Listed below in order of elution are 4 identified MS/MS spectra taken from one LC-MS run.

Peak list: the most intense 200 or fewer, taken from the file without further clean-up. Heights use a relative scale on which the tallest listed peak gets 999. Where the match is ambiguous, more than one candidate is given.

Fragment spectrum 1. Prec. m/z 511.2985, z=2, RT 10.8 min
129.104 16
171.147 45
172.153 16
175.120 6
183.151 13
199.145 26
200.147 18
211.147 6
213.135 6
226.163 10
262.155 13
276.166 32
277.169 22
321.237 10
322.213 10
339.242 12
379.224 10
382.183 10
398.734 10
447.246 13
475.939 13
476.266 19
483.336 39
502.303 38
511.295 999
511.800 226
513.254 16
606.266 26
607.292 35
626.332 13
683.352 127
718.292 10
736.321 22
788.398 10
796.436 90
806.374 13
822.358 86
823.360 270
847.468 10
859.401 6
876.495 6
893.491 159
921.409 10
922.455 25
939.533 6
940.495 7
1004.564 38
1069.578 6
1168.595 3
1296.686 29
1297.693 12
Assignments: {"175.12": "y(1)", "262.16": "y(2)", "513.25": "y(4)", "626.33": "y(5)", "683.35": "y(6)", "796.44": "y(7)", "893.49": "y(8)", "447.25": "y(8)^2+", "339.24": "b(3)", "847.47": "b(8)", "382.18": "y(3)-NH3", "322.21": "b(3)-NH3", "379.22": "b(4)-NH3", "502.30": "parent-H2O^2+", "511.30": "parent^2+", "511.80": "parent^2+ M+1"}
Suggested sequence: KPIGLNHSR
Confidence: very high
Mods: none
Explained intensity: 66%
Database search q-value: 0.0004
Precursor neutral mass: 1020.582 Da

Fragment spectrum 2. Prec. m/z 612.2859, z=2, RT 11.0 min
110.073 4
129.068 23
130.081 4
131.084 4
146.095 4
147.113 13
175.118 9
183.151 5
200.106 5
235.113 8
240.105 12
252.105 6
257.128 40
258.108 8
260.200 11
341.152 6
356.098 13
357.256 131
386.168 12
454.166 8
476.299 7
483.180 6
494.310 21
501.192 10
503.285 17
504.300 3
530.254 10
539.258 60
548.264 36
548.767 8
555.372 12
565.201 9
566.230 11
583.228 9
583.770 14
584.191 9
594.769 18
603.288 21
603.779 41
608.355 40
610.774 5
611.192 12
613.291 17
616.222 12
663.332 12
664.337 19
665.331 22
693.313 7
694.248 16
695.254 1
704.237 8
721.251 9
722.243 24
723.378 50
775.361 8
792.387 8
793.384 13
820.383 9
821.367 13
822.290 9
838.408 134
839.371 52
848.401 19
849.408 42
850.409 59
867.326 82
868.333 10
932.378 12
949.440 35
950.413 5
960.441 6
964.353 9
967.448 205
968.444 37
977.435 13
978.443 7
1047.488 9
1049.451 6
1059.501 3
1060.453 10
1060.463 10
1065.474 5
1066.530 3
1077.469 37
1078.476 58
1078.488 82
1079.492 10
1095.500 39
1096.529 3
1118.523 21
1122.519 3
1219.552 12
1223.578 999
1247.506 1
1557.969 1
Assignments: {"147.11": "y(1)", "260.20": "y(2)", "357.26": "y(3)", "494.31": "y(4)", "608.36": "y(5)", "723.38": "y(6)", "838.41": "y(7)", "967.45": "y(8)", "1095.50": "y(9)", "548.26": "y(9)^2+", "583.77": "y(10)^2+", "129.07": "b(2)", "257.13": "b(3)", "386.17": "b(4)", "501.19": "b(5)", "616.22": "b(6)", "867.33": "b(8)", "1077.47": "b(10)", "476.30": "y(4)-H2O", "820.38": "y(7)-H2O", "821.37": "y(7)-NH3", "949.44": "y(8)-H2O", "950.41": "y(8)-NH3", "1078.48": "y(9)-NH3", "539.26": "y(9)-H2O^2+", "483.18": "b(5)-H2O", "1060.45": "b(10)-NH3", "603.29": "parent-H2O^2+", "603.78": "parent-NH3^2+", "1223.58": "parent", "258.11": "int. QE", "110.07": "immonium H", "548.77": "y(9)^2+ M+1", "868.33": "b(8) M+1", "968.44": "y(8) M+1"}
Suggested sequence: GAQEDDNHPLK
Confidence: very high
Mods: none
Explained intensity: 75%
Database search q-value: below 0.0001
Precursor neutral mass: 1222.557 Da

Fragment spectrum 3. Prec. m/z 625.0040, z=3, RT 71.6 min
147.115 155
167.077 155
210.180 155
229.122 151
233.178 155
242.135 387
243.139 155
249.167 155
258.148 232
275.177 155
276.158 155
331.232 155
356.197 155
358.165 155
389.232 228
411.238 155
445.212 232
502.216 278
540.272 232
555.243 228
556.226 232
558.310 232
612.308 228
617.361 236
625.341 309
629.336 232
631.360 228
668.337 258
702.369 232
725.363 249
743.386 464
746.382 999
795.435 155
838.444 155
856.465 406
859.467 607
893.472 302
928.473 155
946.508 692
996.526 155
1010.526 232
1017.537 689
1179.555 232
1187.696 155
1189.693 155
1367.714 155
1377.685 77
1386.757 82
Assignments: {"147.12": "y(1)", "276.16": "y(2)", "389.23": "y(3)", "631.36": "y(5)", "746.38": "y(6)", "859.47": "y(7)", "946.51": "y(8)", "1017.54": "y(9)", "743.39": "b(7)", "856.47": "b(8)", "258.15": "y(2)-H2O", "668.34": "b(6)-H2O", "725.36": "b(7)-H2O", "838.44": "b(8)-H2O", "996.53": "b(10)-H2O"}
Suggested sequence: EMLQALGLASIDELIEK
Confidence: very high
Mods: none
Explained intensity: 47%
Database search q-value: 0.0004
Precursor neutral mass: 1871.990 Da

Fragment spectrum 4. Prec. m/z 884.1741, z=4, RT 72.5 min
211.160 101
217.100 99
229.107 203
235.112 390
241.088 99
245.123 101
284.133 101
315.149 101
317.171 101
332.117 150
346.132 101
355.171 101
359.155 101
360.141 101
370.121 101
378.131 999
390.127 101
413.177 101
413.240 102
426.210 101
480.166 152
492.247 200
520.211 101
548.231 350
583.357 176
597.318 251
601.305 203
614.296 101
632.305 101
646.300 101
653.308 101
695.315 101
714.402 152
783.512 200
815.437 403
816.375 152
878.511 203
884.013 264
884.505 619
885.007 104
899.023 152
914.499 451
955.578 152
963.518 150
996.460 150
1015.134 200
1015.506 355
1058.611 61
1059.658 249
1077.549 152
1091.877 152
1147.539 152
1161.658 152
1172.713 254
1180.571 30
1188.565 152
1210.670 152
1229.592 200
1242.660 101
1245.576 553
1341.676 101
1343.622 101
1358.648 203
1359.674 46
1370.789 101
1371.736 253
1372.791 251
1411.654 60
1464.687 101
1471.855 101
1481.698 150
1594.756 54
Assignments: {"601.31": "y(5)", "714.40": "y(6)", "815.44": "y(7)", "914.50": "y(8)", "1188.57": "y(10)", "1245.58": "y(11)", "378.13": "b(3)", "548.23": "b(5)", "695.32": "b(6)", "245.12": "y(2)-NH3", "614.30": "y(11)-H2O^2+", "1341.68": "y(12)-NH3", "1411.65": "y(26)-NH3^2+", "235.11": "a(2)"}
Suggested sequence: DFDLGFSGNSEDVVMHAIQLLGNC[+57.0215]VTITHTSR
Confidence: high
Mods: carbamidomethylation on C24
Explained intensity: 32%
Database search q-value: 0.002
Precursor neutral mass: 3532.667 Da

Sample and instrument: The peptides come from proteins digested with trypsin.